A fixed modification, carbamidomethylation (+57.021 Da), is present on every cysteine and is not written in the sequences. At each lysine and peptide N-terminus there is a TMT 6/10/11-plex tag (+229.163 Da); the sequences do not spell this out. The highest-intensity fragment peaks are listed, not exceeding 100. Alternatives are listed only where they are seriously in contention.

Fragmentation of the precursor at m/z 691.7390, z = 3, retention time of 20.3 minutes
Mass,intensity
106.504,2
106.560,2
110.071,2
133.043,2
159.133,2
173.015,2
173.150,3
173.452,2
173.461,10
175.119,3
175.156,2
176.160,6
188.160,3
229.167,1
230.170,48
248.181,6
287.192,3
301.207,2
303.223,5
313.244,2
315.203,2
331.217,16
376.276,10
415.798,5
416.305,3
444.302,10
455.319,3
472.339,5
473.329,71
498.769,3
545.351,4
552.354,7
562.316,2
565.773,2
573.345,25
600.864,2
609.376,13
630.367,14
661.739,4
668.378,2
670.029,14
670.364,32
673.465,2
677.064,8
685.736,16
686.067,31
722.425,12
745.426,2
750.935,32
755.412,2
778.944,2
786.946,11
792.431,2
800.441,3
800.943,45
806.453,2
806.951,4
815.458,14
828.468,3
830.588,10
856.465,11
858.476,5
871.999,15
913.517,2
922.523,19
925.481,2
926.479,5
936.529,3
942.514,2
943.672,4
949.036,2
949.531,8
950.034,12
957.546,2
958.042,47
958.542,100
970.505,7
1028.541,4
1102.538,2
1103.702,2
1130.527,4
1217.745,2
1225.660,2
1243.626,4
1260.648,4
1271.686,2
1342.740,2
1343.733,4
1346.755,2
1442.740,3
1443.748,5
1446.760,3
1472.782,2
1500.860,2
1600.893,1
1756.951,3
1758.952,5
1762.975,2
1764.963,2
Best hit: TLEGPENCLKPK, probability 99%
Modified residues: only the fixed ones; Precursor error: +2.1 ppm; Intensity explained: 54%; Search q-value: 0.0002; Taxon: Homo sapiens; Residues whose order the peaks leave open: P5-E6
Annotated peaks: 473.329 is y2 | 230.170 is intact tag | 800.943 is b10²⁺ | 750.935 is y9²⁺ | 686.067 is p-NH3³⁺ | 573.345 is b3 | 685.736 is p-H2O³⁺ | 331.217 is b1 | 871.999 is y11²⁺ | 815.458 is y10²⁺ | 630.367 is b4 | 609.376 is y6²⁺ | 722.425 is y8²⁺ | 856.465 is b6 | 830.588 is y3 | 376.276 is y1 | 444.302 is b2 | 552.354 is y5²⁺ | 970.505 is b7 | 472.339 is y4²⁺ | 303.223 is a1 | 415.798 is y3²⁺ | 1243.626 is b9 | 943.672 is y4 | 1130.527 is b8 | 545.351 is a3 | 416.305 is a2 | 455.319 is y2-H2O | 828.468 is a6 | 792.431 is b10-NH3²⁺ | 600.864 is y6-NH3²⁺ | 1103.702 is y5 | 133.043 is immonium C(cam) | 942.514 is a7 | 806.453 is y10-H2O²⁺ | 1500.860 is y9 | 745.426 is internal NCLK | 1102.538 is a8 | 1217.745 is y6

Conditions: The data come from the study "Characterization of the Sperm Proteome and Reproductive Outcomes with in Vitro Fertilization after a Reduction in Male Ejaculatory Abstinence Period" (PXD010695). The sample comes from Homo sapiens. Sample conditions: material: sperm from semen; clinical group: normal. Protease used: trypsin. The measurements used Orbitrap Fusion as the mass spectrometer and HCD for fragmentation.